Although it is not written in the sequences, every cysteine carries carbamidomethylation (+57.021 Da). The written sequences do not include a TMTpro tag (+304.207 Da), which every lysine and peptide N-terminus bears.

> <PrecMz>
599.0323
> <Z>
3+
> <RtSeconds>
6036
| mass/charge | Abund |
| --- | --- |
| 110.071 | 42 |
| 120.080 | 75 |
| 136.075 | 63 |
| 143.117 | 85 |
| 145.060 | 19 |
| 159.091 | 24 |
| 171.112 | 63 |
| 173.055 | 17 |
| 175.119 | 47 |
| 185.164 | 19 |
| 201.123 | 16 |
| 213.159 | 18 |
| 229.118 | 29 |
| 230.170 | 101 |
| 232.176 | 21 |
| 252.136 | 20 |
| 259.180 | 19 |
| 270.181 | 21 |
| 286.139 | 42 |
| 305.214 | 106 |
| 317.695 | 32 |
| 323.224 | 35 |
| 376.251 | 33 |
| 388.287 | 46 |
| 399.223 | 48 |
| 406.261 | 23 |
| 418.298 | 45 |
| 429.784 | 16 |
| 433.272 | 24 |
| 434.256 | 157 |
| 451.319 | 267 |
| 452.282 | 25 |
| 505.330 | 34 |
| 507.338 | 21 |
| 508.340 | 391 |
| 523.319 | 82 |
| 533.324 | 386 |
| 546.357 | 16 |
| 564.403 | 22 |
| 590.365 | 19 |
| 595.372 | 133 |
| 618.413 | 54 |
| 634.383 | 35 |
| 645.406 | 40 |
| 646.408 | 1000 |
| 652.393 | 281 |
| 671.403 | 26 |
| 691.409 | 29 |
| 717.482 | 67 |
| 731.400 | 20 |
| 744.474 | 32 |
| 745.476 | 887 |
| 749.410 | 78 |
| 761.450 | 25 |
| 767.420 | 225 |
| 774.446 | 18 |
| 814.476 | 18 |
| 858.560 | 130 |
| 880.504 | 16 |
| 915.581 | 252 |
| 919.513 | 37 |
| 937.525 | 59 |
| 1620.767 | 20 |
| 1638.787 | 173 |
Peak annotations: y1 +K at 451.319; y2 +G at 508.340; y3 +S at 595.372; y4 +G at 652.393; y5 +D at 767.420; y6 +L at 880.504; y7 +G at 937.525; b1 +E at 434.256; b2 +V at 533.324; b3 +L at 646.408; b4 +V at 745.476; b5 +L at 858.560; b6 +G at 915.581; y4-H2O at 634.383; y4-H2O 2+ at 317.695; y5-H2O at 749.410; y7-H2O at 919.513; a1 at 406.261; a2 at 505.330; a3 at 618.413; a4 at 717.482; internal LG-CO at 143.117; internal GS at 145.060; internal LG at 171.112; internal DG at 173.055; internal VL-CO at 185.164; internal LD-CO at 201.123; internal VL at 213.159; internal LD at 229.118; internal VLG at 270.181; internal GLD at 286.139; internal LGLD at 399.223; whole tag at 305.214
Rank 1: EVLVLGLDGSGK
Probability: 99%
Modifications: only the fixed ones | Matched intensity: 81% | Cleavages seen: 11 of 11 | From protein: ADP-ribosylation factor-like protein 10 (Arl10, Q9QXJ4) | Residues: 78-89 | Organism: Mus musculus

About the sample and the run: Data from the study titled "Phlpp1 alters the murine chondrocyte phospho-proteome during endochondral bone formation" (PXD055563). The sample was prepared from Mus musculus. Conditions of this sample: material: chondrocytes; extract: total protein (unenriched); fraction: 09. The digest was prepared with trypsin. The data come from Orbitrap Fusion Lumos.